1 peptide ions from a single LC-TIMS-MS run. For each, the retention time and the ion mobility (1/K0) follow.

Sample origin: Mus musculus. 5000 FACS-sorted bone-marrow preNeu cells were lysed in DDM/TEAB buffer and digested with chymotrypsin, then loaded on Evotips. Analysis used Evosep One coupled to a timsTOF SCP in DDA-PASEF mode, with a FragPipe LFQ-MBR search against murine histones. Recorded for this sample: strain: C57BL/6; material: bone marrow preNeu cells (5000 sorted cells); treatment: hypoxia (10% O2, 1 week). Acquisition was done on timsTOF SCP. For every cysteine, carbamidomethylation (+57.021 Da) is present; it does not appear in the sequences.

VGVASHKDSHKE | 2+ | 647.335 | 11.4 min | 1.008